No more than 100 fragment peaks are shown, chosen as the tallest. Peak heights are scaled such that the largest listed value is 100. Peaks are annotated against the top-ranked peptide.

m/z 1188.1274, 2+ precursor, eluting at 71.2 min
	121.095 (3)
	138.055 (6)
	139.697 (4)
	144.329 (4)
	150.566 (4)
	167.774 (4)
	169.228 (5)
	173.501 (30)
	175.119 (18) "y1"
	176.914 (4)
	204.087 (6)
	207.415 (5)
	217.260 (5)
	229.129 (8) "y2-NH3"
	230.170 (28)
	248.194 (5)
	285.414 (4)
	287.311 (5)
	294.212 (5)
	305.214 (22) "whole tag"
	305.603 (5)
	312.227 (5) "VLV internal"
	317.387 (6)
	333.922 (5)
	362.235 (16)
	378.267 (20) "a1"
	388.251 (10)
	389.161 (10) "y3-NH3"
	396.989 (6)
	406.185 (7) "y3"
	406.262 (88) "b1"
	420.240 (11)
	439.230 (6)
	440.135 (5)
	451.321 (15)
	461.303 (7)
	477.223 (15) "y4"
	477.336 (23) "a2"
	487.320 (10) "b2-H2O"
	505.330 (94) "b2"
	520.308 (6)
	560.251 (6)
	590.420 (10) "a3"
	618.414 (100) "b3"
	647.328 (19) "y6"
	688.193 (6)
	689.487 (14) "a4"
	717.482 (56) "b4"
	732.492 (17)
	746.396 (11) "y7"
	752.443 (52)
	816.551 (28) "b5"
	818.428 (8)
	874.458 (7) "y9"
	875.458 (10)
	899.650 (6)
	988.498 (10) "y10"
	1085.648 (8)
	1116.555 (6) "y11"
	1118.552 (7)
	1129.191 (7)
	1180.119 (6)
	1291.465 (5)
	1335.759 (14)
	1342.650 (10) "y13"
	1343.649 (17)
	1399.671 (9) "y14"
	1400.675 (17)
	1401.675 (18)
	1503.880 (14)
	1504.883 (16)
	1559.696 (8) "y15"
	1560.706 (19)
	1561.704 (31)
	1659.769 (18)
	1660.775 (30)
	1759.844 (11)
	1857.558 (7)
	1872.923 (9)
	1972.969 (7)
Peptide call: (tmtpro)-TVLVVC(cam)GPEQNGAVGLAC(cam)AR
How sure: 99%
Runners-up: none found
Modified residues: a TMTpro tag on the N-terminus, carbamidomethylation on C6 and carbamidomethylation on C18
Formula: C94[13C]7H172N28[15N]2O31S2
Error: -0.8 ppm
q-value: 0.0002
Neutral mass: 2374.240 Da
Order not shown by the fragments: P8-E9, G12-A13, G15-L16, C18-A19

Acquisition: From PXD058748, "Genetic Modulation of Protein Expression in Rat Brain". The sample under study is from Rattus norvegicus. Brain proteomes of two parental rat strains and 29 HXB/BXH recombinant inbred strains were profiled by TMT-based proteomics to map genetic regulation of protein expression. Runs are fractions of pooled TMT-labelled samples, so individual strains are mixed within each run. Experimental condition: material: whole brain. The digesting enzyme was trypsin. How were the spectra acquired? On Orbitrap Fusion, using HCD.